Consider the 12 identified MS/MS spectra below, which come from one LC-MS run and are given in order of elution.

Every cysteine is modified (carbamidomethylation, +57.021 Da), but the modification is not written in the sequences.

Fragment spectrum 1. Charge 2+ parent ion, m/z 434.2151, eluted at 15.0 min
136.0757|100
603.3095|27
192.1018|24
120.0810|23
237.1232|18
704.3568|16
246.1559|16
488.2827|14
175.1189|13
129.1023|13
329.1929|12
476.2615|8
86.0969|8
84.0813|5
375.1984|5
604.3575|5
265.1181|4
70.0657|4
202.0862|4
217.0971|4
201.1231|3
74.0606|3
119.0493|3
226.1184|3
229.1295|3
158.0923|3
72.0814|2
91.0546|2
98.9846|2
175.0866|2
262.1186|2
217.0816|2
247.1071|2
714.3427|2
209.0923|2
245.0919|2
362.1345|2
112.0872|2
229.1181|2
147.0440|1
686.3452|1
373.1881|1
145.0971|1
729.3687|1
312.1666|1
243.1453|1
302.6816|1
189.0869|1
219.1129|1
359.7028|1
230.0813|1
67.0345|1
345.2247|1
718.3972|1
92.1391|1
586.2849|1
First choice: YTDLEAR (confident)
Precursor error: +2.6 ppm | Share of listed intensity explained: 63%
Explained peaks: 74.06 [imm(T)], 86.10 [imm(L/I)], 112.09 [imm(R-NH3)], 136.08 [imm(Y)], 158.09 [y1-NH3], 175.12 [y1], 189.09 [int(TD-CO)], 201.12 [int(DL-CO)], 217.08 [int(TD)], 229.12 [int(DL)], 229.13 [y2-NH3], 237.12 [a2], 246.16 [y2], 247.11 [b2-H2O], 265.12 [b2], 362.13 [b3-H2O], 375.20 [y3], 488.28 [y4], 586.28 [y5-NH3], 603.31 [y5], 686.35 [y6-H2O], 704.36 [y6]

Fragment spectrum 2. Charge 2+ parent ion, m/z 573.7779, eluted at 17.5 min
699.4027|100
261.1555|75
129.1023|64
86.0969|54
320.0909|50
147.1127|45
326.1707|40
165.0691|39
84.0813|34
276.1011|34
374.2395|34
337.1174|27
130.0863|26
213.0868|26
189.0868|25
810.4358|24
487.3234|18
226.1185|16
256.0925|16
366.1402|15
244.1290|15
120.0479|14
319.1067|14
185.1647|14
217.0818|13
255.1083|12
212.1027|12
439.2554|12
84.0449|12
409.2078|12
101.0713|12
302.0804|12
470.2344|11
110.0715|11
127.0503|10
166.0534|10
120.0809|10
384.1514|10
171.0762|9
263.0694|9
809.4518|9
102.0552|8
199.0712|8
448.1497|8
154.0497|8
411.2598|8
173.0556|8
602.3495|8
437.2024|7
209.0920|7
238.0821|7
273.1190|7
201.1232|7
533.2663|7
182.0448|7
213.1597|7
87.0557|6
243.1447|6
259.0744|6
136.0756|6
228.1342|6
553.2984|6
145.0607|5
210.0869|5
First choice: GDM[+15.9949]QPDIINK (confident)
Precursor error: +2.2 ppm | Share of listed intensity explained: 69%
Explained peaks: 84.04 [imm(Q-NH3)], 84.08 [imm(K-NH3)], 86.10 [imm(L/I)], 87.06 [imm(N)], 101.07 [imm(Q)], 129.10 [y1-H2O], 130.09 [y1-NH3], 145.06 [a2], 147.11 [y1], 173.06 [b2], 213.09 [int(PD)], 226.12 [int(QP)], 228.13 [int(IN)], 243.14 [y2-H2O], 244.13 [y2-NH3], 256.09 [b3-CH4SO], 261.16 [y2], 263.07 [int(DM[+15.9949])], 276.10 [int(M[+15.9949]Q)], 302.08 [b3-H2O], 320.09 [b3], 326.17 [int(PDI)], 374.24 [y3], 384.15 [b4-CH4SO], 439.26 [int(PDII)], 448.15 [b4], 487.32 [y4], 553.30 [int(PDIIN)], 602.35 [y5], 699.40 [y6], 809.45 [y7-H2O], 810.44 [y7-NH3]

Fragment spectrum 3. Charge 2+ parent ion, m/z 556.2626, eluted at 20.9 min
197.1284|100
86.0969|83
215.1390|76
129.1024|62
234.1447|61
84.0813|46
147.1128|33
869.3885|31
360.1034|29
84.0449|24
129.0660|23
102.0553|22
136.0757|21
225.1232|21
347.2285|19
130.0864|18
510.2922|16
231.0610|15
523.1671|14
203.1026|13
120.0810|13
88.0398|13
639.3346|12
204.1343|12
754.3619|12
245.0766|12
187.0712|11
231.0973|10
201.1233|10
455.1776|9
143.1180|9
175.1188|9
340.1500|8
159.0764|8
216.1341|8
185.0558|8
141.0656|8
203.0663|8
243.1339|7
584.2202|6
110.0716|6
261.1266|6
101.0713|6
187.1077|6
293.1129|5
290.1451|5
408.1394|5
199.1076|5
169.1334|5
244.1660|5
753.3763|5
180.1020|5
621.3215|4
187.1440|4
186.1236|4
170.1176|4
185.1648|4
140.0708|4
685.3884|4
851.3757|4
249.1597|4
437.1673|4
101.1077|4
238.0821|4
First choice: EIDDEYISK (confident)
Precursor error: +2.3 ppm | Share of listed intensity explained: 70%
Explained peaks: 84.04 [imm(E-H2O)], 84.08 [imm(K-NH3)], 86.10 [imm(L/I)], 88.04 [imm(D)], 101.11 [imm(K)], 102.06 [a1], 129.10 [y1-H2O], 130.09 [y1-NH3], 136.08 [imm(Y)], 147.11 [y1], 201.12 [int(IS)], 203.07 [int(DD-CO)], 215.14 [a2], 216.13 [y2-H2O], 225.12 [b2-H2O], 231.06 [int(DD)], 234.14 [y2], 243.13 [b2], 245.08 [int(DE)], 293.11 [int(EY)], 340.15 [b3-H2O], 347.23 [y3], 360.10 [int(DDE)], 408.14 [int(DEY)], 455.18 [b4-H2O], 510.29 [y4], 523.17 [int(DDEY)], 584.22 [b5-H2O], 621.32 [y5-H2O], 639.33 [y5], 754.36 [y6], 851.38 [y7-H2O], 869.39 [y7]

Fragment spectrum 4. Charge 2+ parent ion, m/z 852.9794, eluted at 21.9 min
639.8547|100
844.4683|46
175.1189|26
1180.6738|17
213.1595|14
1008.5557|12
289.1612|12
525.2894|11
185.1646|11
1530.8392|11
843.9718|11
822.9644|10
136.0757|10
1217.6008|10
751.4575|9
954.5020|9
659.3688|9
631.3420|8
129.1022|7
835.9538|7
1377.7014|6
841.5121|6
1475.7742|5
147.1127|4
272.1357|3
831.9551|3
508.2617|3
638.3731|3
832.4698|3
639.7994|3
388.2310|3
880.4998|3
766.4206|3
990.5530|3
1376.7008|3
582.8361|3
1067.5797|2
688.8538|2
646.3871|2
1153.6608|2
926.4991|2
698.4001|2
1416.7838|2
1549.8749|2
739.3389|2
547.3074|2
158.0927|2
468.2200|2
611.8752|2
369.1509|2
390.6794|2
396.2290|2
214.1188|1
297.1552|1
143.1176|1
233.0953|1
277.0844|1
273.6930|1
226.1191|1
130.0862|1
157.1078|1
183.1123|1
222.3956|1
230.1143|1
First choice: IVVDNRQELLHVNR (confident)
Precursor error: +0.7 ppm | Share of listed intensity explained: 77%
Explained peaks: 157.11 [y1-H2O], 158.09 [y1-NH3], 175.12 [y1], 185.16 [a2], 213.16 [b2], 214.12 [int(VN)], 272.14 [y2-NH3], 289.16 [y2], 388.23 [y3], 508.26 [y4-NH3], 525.29 [y4], 582.84 [y9++], 631.34 [y10-NH3++], 638.37 [y5], 639.85 [y10++], 659.37 [b11++], 688.85 [y11-NH3++], 751.46 [y6], 843.97 [precursor-H2O++], 844.47 [precursor-NH3++], 880.50 [y7], 926.50 [a8], 954.50 [b8], 990.55 [y8-H2O], 1008.56 [y8], 1067.58 [b9], 1180.67 [b10], 1376.70 [y11-NH3], 1416.78 [b12], 1475.77 [y12-NH3], 1530.84 [b13]

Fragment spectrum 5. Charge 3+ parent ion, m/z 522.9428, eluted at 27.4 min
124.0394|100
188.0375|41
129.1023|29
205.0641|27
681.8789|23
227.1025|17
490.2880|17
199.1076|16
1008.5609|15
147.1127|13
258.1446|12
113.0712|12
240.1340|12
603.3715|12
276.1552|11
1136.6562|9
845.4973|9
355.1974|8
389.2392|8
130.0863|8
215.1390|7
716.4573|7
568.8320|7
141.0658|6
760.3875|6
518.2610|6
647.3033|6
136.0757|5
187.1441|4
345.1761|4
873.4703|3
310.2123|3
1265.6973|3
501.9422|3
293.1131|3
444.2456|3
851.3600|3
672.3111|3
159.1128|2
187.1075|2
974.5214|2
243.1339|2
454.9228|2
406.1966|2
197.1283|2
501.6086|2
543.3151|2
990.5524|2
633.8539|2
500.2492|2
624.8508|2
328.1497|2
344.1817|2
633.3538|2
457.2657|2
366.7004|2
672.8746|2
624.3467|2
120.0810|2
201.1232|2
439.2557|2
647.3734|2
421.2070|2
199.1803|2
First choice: GM[+15.9949]PEKYEIITLEK (confident)
Precursor error: +3.5 ppm | Share of listed intensity explained: 52%
Explained peaks: 129.10 [y1-H2O], 130.09 [y1-NH3], 136.08 [imm(Y)], 141.07 [b2-CH4SO], 147.11 [y1], 205.06 [b2], 258.14 [y2-H2O], 276.16 [y2], 344.18 [int(TLE)], 355.20 [int(PEK)], 389.24 [y3], 406.20 [int(YEI)], 421.21 [int(EKY)], 454.92 [y11+++], 457.27 [int(EIIT)], 490.29 [y4], 501.61 [precursor-CH4SO+++], 501.94 [precursor-CH4SO+++ M+1], 518.26 [int(PEKY)], 568.83 [y9++], 603.37 [y5], 624.35 [y10-H2O++], 624.85 [y10-H2O++ M+1], 633.35 [y10++], 633.85 [y10++ M+1], 647.30 [int(PEKYE)], 672.87 [y11-H2O++], 681.88 [y11++], 716.46 [y6], 760.39 [int(PEKYEI)], 845.50 [y7], 851.36 [b7], 990.55 [y8-H2O], 1008.56 [y8], 1136.66 [y9], 1265.70 [y10]

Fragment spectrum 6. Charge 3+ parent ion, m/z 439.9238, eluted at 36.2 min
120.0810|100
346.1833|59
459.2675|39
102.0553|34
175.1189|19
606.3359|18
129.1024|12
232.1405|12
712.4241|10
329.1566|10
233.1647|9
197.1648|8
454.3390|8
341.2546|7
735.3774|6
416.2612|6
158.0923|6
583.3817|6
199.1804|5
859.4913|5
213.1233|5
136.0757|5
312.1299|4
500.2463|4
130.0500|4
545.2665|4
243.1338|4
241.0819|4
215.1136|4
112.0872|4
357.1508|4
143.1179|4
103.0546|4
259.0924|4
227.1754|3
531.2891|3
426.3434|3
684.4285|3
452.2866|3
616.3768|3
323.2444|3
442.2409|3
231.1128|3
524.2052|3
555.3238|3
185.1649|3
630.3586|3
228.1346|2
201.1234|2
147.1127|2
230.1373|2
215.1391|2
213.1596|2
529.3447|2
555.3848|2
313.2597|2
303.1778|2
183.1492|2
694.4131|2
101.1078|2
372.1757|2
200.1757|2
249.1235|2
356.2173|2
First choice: KVLIEEFINGR (confident)
Precursor error: +3.3 ppm | Share of listed intensity explained: 79%
Explained peaks: 101.11 [a1], 102.06 [imm(E)], 112.09 [imm(R-NH3)], 120.08 [imm(F)], 158.09 [y1-NH3], 175.12 [y1], 185.16 [int(VL-CO)], 199.18 [int(LI-CO)], 200.18 [a2], 213.16 [int(VL)], 215.11 [y2-NH3], 215.14 [int(IE-CO)], 227.18 [int(LI)], 228.13 [int(IN)], 230.14 [y4++], 232.14 [y2], 241.08 [int(EE-H2O)], 243.13 [int(IE)], 259.09 [int(EE)], 313.26 [a3], 323.24 [b3-H2O], 329.16 [y3-NH3], 341.25 [b3], 346.18 [y3], 356.22 [int(LIE)], 372.18 [int(IEE)], 426.34 [a4], 442.24 [y4-NH3], 454.34 [b4], 459.27 [y4], 555.38 [a5], 583.38 [b5], 606.34 [y5], 684.43 [a6], 694.41 [b6-H2O], 712.42 [b6], 735.38 [y6], 859.49 [b7]
Probably co-isolated: VRGIEFSLLQR/3 at m/z 439.93, with 303.18 [y2], 416.26 [y3], 529.34 [y4], 555.32 [b5], 616.38 [y5]

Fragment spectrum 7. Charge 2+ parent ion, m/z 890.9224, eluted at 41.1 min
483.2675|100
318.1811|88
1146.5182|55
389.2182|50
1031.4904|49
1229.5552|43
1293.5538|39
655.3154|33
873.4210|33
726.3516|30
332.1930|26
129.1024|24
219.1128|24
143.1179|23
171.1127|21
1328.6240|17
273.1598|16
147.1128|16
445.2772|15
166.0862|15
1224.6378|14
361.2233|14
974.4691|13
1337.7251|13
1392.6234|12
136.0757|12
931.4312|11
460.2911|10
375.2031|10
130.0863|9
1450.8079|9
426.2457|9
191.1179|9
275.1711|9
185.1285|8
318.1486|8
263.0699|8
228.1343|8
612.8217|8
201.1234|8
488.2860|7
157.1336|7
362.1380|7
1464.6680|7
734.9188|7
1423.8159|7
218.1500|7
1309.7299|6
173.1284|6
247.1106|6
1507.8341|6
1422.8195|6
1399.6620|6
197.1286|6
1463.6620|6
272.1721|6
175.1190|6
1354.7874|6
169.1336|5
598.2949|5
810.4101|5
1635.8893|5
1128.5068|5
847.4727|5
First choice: GIFAVM[+15.9949]DGTFAGDGPGPR (confident)
Precursor error: +2.9 ppm | Share of listed intensity explained: 70%
Explained peaks: 143.12 [a2], 171.11 [b2], 175.12 [y1], 191.12 [int(FA-CO)], 219.11 [int(FA)], 247.11 [int(VM[+15.9949])], 263.07 [int(M[+15.9949]D)], 272.17 [y2], 318.15 [int(AVM[+15.9949])], 318.18 [b3], 361.22 [a4], 362.14 [int(VM[+15.9949]D)], 389.22 [b4], 426.25 [y4], 460.29 [a5], 483.27 [y5], 488.29 [b5], 598.29 [y6], 655.32 [y7], 726.35 [y8], 873.42 [y9], 974.47 [y10], 1031.49 [y11], 1128.51 [y12-H2O], 1146.52 [y12], 1229.56 [y13-CH4SO], 1293.55 [y13], 1328.62 [y14-CH4SO], 1392.62 [y14], 1399.66 [y15-CH4SO], 1463.66 [y15], 1464.67 [y15 M+1]
Probably co-isolated: ALENPERPFVAILGGAK/2 at m/z 891.50, with 147.11 [y1], 185.13 [b2], 218.15 [y2], 275.17 [y3], 332.19 [y4], 445.28 [y5], 810.41 [b7], 1224.64 [b11], 1337.73 [b12], 1354.79 [y13], 1450.81 [b13], 1507.83 [b14], 1635.89 [b16]

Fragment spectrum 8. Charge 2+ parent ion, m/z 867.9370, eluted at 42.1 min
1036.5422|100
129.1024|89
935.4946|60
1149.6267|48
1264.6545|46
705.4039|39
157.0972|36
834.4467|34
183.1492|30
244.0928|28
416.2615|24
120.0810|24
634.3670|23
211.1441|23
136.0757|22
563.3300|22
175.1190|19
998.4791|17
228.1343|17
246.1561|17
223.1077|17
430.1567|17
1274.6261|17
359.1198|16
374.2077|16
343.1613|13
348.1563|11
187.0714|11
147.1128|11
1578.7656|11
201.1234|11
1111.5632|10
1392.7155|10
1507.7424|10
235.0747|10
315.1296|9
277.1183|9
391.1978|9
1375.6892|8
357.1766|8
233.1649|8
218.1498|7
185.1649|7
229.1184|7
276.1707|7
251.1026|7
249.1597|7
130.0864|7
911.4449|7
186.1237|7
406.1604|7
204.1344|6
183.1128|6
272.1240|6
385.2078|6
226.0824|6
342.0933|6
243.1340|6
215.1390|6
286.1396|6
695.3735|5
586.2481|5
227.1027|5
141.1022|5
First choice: SYPIYISTDYSQIGK (probable)
Precursor error: +4.7 ppm | Share of listed intensity explained: 21%
Explained peaks: 129.10 [y1-H2O], 130.09 [y1-NH3], 136.08 [imm(Y)], 147.11 [y1], 186.12 [y2-H2O], 204.13 [y2], 223.11 [a2], 251.10 [b2], 348.16 [b3], 695.37 [y6], 911.44 [y8], 998.48 [y9], 1111.56 [y10], 1274.63 [y11]

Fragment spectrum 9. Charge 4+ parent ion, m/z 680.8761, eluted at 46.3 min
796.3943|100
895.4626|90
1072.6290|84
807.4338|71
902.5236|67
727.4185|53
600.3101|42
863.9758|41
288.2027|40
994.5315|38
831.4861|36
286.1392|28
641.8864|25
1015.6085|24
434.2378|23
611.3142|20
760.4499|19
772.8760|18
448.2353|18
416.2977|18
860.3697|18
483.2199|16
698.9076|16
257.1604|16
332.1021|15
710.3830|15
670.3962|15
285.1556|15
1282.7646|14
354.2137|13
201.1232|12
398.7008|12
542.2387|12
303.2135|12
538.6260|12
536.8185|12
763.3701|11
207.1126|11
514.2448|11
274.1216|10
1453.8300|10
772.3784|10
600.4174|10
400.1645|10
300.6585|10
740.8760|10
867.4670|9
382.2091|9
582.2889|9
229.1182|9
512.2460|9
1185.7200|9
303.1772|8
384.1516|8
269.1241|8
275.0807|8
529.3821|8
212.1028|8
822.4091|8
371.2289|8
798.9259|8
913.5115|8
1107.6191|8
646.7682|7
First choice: GGGIKPGDNVVICGGGPIGIAACAILKR (confident)
Precursor error: +4.7 ppm | Share of listed intensity explained: 72%
Explained peaks: 212.10 [int(GGP)], 257.16 [a4], 269.12 [int(GGGP)], 274.12 [int(IC)], 275.08 [int(CGG)], 285.16 [b4], 303.21 [y2], 332.10 [int(CGGG)], 384.15 [int(PGDN)], 398.70 [b9++], 416.30 [y3], 448.24 [b10++], 483.22 [int(PGDNV)], 529.38 [y4], 536.82 [y10++], 538.63 [y16+++], 582.29 [int(PGDNVV)], 600.42 [y5], 641.89 [y12++], 670.40 [y13++], 698.91 [y14++], 727.42 [y15++], 760.45 [y6], 796.39 [b9], 798.93 [y16-NH3++], 807.43 [y16++], 831.49 [y7], 863.98 [y17++], 867.47 [a10], 895.46 [b10], 902.52 [y8], 913.51 [y18++], 994.53 [b11], 1015.61 [y9], 1072.63 [y10], 1107.62 [b12], 1185.72 [y11], 1282.76 [y12], 1453.83 [y15]

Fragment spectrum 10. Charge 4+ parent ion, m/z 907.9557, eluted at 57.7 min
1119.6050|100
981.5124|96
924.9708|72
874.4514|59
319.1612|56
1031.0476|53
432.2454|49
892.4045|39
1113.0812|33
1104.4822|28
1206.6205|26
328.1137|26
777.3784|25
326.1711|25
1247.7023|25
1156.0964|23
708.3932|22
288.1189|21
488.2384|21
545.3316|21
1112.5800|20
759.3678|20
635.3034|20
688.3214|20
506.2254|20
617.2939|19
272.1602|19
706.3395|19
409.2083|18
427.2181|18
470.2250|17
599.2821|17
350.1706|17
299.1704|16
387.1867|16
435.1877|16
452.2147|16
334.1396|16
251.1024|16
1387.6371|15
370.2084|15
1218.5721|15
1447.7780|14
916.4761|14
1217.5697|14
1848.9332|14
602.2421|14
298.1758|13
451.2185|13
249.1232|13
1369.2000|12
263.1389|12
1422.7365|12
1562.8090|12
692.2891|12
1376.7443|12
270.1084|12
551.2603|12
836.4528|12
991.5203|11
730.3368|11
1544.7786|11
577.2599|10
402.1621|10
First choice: SIADTFAADPDITSYVITGQDAEKPSVQYIIDGK (confident)
Precursor error: +2.9 ppm | Share of listed intensity explained: 82%
Explained peaks: 249.12 [int(TF)], 251.10 [int(SY)], 263.14 [int(YV)], 270.11 [int(ADT-H2O)], 272.16 [b3], 288.12 [int(ADT)], 319.16 [y3], 326.17 [int(PDI)], 328.11 [int(DPD)], 350.17 [int(SYV)], 387.19 [b4], 402.16 [int(TGQD)], 427.22 [int(PDIT)], 432.25 [y4], 435.19 [int(ADTF)], 451.22 [int(TSYV)], 470.23 [b5-H2O], 488.24 [b5], 545.33 [y5], 617.29 [b6-H2O], 635.30 [b6], 706.34 [b7], 708.39 [y6], 759.37 [b8-H2O], 777.38 [b8], 836.45 [y7], 874.45 [y16++], 892.40 [b9], 924.97 [y17++], 981.51 [y18++], 1031.05 [y19++], 1104.48 [b11], 1112.58 [y20++], 1113.08 [y20++ M+1], 1119.61 [y10], 1156.10 [y21++], 1206.62 [y22++], 1217.57 [b12], 1218.57 [b12 M+1], 1247.70 [y11], 1369.20 [y25++], 1376.74 [y12], 1387.64 [b14-H2O], 1447.78 [y13], 1562.81 [y14], 1848.93 [y17]

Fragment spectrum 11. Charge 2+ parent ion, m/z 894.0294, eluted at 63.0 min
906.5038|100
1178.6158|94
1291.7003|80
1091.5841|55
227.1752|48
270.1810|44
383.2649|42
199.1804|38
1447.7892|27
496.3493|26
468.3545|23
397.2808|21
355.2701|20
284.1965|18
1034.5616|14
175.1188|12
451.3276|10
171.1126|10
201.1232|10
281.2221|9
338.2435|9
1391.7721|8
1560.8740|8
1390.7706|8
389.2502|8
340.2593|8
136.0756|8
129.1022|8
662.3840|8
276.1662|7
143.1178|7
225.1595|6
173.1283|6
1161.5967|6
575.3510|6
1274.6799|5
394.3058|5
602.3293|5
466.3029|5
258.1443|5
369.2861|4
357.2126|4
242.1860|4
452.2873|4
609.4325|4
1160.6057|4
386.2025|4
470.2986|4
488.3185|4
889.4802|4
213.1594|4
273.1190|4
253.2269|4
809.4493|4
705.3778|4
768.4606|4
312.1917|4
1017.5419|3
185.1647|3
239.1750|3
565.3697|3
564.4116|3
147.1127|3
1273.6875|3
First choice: LLLGVLSGQPFSSVLTR (confident)
Precursor error: +5.0 ppm | Share of listed intensity explained: 87%
Explained peaks: 143.12 [int(LG-CO)], 171.11 [int(LG)], 173.13 [int(LS-CO)], 175.12 [y1], 185.16 [int(VL-CO)], 199.18 [a2], 201.12 [int(LS)], 213.16 [int(VL)], 227.18 [b2], 258.14 [int(LSG)], 270.18 [int(LGV)], 273.12 [int(SGQ)], 276.17 [y2], 284.20 [int(LLG)], 340.26 [b3], 357.21 [int(GVLS)], 369.29 [a4], 383.26 [int(LLGV)], 386.20 [int(LSGQ)], 389.25 [y3], 397.28 [b4], 468.35 [a5], 488.32 [y4], 496.35 [b5], 575.35 [y5], 609.43 [b6], 662.38 [y6], 809.45 [y7], 889.48 [y8-NH3], 906.50 [y8], 1017.54 [y9-NH3], 1034.56 [y9], 1091.58 [y10], 1160.61 [y11-H2O], 1161.60 [y11-NH3], 1178.62 [y11], 1273.69 [y12-H2O], 1274.68 [y12-NH3], 1291.70 [y12], 1390.77 [y13], 1391.77 [y13 M+1], 1447.79 [y14], 1560.87 [y15]

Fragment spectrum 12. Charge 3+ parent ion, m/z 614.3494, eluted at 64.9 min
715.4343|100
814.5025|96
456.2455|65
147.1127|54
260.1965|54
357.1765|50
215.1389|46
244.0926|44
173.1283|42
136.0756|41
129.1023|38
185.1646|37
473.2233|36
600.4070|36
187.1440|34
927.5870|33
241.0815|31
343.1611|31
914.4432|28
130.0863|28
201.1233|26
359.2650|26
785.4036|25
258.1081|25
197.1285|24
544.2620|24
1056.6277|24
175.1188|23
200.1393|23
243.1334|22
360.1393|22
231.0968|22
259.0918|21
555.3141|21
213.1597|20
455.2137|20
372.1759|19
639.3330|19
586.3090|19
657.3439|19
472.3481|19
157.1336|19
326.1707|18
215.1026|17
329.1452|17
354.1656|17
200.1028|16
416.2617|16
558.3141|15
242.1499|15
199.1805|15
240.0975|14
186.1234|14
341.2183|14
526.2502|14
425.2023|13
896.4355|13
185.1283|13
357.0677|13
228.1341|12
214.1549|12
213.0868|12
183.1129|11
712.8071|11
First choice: LTEELAQELVDQLVIK (confident)
Precursor error: +3.8 ppm | Share of listed intensity explained: 81%
Explained peaks: 129.10 [y1-H2O], 130.09 [y1-NH3], 147.11 [y1], 157.13 [int(LA-CO)], 185.13 [int(LA)], 185.16 [int(LV-CO)], 187.14 [a2], 197.13 [b2-H2O], 200.10 [int(AQ)], 213.09 [int(TE-H2O)], 213.16 [int(LV)], 214.15 [int(QL-CO)], 215.10 [int(VD)], 215.14 [b2], 231.10 [int(TE)], 240.10 [int(QE-H2O)], 241.08 [int(EE-H2O)], 242.15 [int(QL)], 243.13 [int(EL)], 244.09 [int(DQ)], 258.11 [int(QE)], 259.09 [int(EE)], 260.20 [y2], 326.17 [b3-H2O], 329.15 [int(AQE)], 341.22 [int(QLV)], 343.16 [int(VDQ)], 354.17 [int(EEL-H2O)], 357.18 [int(DQL)], 359.27 [y3], 360.14 [int(TEE)], 372.18 [int(EEL)], 455.21 [b4-H2O], 456.25 [int(LVDQ)], 472.35 [y4], 473.22 [b4], 558.31 [a5], 586.31 [b5], 600.41 [y5], 639.33 [b6-H2O], 657.34 [b6], 715.43 [y6], 785.40 [b7], 814.50 [y7], 896.44 [b8-H2O], 914.44 [b8], 927.59 [y8], 1056.63 [y9]

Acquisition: The sample: organism: SEM1b microbial consortium (Ruminiclostridium thermocellum, Coprothermobacter proteolyticus, Methanothermobacter thermautotrophicus and others); material: cells from culture; medium: spruce cellulose medium; time: 23 h. The protease used was trypsin. Fragmentation by HCD; spectra measured on Q Exactive.